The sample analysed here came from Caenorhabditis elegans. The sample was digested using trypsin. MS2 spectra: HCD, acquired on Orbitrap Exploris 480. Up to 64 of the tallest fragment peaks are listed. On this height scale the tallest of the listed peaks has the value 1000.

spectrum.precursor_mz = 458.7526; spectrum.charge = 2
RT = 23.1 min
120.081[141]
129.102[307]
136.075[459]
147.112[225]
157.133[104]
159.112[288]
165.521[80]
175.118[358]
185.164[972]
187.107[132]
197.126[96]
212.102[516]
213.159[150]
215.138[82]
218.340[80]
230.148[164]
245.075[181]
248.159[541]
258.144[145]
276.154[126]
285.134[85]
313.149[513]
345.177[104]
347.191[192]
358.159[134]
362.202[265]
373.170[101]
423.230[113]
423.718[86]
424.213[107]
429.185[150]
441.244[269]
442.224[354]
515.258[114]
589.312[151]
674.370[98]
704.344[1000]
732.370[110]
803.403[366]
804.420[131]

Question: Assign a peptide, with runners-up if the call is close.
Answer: LVDELAEK, probability 0.99

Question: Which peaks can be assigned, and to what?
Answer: y1 147.11, y2 276.15, y3 347.19, y5 589.31, y6 704.34, y7 803.40, b2 213.16, y1-H2O 129.10, y2-H2O 258.14, a2 185.16, int. DEL 358.16

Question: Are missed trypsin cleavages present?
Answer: No, none.

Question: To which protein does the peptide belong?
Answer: PARP-type domain-containing protein (CELE_K07C5.3, Q21275), residues 101 to 108.

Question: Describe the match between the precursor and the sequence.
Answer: With a calculated m/z of 458.7529, the error comes to -0.7 ppm.

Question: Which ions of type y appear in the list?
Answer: y1, y2, y3, y5, y6 and y7.